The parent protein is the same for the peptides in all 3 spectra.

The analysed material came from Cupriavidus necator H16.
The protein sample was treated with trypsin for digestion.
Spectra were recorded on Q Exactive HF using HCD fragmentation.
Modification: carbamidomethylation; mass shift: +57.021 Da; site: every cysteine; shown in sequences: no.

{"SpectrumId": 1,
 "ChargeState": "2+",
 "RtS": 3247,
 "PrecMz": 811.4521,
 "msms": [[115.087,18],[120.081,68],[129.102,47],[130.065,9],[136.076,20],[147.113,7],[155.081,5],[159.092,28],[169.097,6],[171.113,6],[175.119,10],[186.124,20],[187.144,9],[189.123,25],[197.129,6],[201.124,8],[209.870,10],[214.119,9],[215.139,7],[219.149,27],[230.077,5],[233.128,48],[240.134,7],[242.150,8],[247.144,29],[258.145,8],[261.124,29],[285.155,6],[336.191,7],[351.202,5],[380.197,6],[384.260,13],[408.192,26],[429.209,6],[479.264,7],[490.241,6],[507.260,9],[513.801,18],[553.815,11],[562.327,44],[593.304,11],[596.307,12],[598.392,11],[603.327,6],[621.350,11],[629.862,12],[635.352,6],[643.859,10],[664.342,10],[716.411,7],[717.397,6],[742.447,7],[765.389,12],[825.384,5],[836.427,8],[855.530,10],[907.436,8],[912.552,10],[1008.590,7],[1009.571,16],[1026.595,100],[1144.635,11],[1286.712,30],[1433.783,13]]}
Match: KVGVTLGSLGNPYFVA [99%]
Interpreted peaks:
1026.60 → b11
120.08 → imm(F)
233.13 → internal PY-CO
562.33 → b12(2+)
1286.71 → b13
247.14 → internal FV
261.12 → internal PY
219.15 → internal FV-CO
408.19 → internal PYF
189.12 → y2
136.08 → imm(Y)
513.80 → b11(2+)
1009.57 → b11-NH3
384.26 → b4
1433.78 → b14
596.31 → y5
553.82 → b12-NH3(2+)
598.39 → b6
643.86 → b13(2+)
855.53 → b9
912.55 → b10
507.26 → internal PYFV
187.14 → internal TL-CO
258.15 → internal GVT
201.12 → internal VT
215.14 → internal TL
742.45 → b8
1008.59 → b11-H2O
336.19 → y3
240.13 → internal GVT-H2O
285.16 → internal LGN
717.40 → b14(2+)
635.35 → b13-NH3(2+)
171.11 → y2-H2O
197.13 → internal TL-H2O

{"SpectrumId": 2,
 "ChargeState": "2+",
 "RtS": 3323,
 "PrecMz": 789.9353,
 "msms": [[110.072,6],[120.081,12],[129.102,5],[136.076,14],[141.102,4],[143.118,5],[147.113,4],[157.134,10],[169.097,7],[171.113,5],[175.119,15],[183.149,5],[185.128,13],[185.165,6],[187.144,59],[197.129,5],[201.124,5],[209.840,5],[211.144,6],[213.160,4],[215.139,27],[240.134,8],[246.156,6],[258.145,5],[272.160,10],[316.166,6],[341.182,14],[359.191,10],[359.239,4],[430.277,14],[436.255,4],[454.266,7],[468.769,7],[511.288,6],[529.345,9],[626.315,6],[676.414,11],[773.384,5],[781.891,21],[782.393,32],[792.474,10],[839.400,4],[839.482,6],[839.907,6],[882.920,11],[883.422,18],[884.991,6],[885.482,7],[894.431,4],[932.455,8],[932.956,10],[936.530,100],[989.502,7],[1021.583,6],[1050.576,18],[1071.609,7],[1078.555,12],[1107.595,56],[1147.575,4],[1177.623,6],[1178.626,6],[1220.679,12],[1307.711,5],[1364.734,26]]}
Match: TLGSLGNPYFVALAR [99%]
Interpreted peaks:
936.53 → y8
187.14 → a2
1107.60 → y10
215.14 → b2
1364.73 → y13
1050.58 → y9
175.12 → y1
430.28 → y4
136.08 → imm(Y)
341.18 → b4-H2O
185.13 → internal AL
1220.68 → y11
120.08 → imm(F)
676.41 → y6
157.13 → internal AL-CO
359.19 → b4
272.16 → b3
529.35 → y5
240.13 → internal LGS-H2O
454.27 → b5-H2O
468.77 → y8(2+)
511.29 → b6-H2O
626.32 → b7-NH3
246.16 → y2
839.48 → y7
1307.71 → y12
171.11 → internal LG
258.15 → internal LGS
201.12 → internal SL
197.13 → b2-H2O
143.12 → internal LG-CO
359.24 → y3

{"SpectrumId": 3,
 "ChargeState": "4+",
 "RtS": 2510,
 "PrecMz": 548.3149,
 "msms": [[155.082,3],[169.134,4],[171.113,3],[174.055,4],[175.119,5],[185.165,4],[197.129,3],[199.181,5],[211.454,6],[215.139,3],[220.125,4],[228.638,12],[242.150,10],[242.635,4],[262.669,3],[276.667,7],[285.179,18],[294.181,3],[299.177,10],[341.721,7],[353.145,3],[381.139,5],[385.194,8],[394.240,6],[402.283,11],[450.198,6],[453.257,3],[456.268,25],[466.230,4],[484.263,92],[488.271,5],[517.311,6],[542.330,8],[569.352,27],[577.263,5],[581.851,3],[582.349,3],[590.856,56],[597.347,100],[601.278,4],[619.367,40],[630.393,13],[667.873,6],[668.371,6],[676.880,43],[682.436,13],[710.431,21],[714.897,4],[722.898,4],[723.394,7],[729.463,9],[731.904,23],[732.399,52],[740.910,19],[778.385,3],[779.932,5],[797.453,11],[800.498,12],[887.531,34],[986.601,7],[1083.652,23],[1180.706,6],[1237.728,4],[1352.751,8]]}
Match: GRGNVIIQN[+0.9840]GPPVSAVLDRVK [99%]
Interpreted peaks:
597.35 → b6
484.26 → b5
590.86 → y11(2+)
732.40 → y14-NH3(2+)
676.88 → y13(2+)
619.37 → y12(2+)
887.53 → y8
569.35 → a6
456.27 → a5
1083.65 → y10
731.90 → y14-H2O(2+)
710.43 → b7
740.91 → y14(2+)
630.39 → y5
682.44 → a7
800.50 → y7
402.28 → y3
797.45 → y15(2+)
242.15 → internal IQ
299.18 → b6(2+)
729.46 → y6
542.33 → y10(2+)
1352.75 → y13
385.19 → b4
986.60 → y9
394.24 → y11(3+)
517.31 → y4
668.37 → y13-NH3(2+)
1180.71 → y11
667.87 → y13-H2O(2+)
1237.73 → y12
242.64 → b5(2+)
169.13 → internal PV-CO
582.35 → y11-NH3(2+)
171.11 → internal AV
294.18 → internal PPV
197.13 → internal PV
581.85 → y11-H2O(2+)
155.08 → internal GP

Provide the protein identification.
ABC transporter (frcB, Q0K137).

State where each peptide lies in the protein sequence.
KVGVTLGSLGNPYFVA (45-60), TLGSLGNPYFVALAR (49-63), GRGNVIIQNGPPVSAVLDRVK (164-184).

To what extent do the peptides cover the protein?
Coverage by residue: 40 of 328 (12%).